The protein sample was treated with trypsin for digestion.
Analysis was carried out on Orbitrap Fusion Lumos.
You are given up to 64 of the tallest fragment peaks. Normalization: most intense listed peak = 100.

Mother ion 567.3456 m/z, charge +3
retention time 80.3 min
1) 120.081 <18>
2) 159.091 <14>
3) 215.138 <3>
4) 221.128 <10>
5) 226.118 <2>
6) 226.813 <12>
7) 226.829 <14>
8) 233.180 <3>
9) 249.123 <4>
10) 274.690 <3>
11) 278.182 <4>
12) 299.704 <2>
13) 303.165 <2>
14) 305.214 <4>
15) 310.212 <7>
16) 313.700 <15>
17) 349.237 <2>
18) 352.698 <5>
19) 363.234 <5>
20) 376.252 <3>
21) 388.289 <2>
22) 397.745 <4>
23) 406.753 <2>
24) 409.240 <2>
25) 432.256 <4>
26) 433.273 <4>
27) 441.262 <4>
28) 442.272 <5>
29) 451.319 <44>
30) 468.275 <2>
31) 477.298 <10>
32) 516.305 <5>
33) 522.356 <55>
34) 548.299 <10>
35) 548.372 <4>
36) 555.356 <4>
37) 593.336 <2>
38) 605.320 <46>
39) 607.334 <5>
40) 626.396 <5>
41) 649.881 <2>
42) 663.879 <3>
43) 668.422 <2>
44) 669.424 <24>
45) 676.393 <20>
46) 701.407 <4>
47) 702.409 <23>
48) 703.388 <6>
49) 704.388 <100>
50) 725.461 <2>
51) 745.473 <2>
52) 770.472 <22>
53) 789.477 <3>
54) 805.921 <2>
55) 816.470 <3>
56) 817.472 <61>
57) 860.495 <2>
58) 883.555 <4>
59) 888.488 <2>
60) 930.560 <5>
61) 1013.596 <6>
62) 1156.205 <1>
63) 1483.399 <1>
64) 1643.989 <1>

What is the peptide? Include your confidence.
[+304.2071]-GADGVLITFAK[+304.2071] - confident, 99%

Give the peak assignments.
immonium F 120.081
int(IT) 215.138
int(TF-CO) 221.128
int(TF) 249.123
whole tag 305.214
b2 433.273
y1 451.319
y2 522.356
b3 548.299
b4 605.320
y3 669.424
a5 676.393
b5 704.388
y4 770.472
a6 789.477
b6 817.472
y5 883.555
b7 930.560
b8-H2O 1013.596

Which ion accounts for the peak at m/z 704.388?
m/z 704.388 = b5; the first 5 residues (GADGV), charge 1+.

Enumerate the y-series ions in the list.
y1, y2, y3, y4 and y5.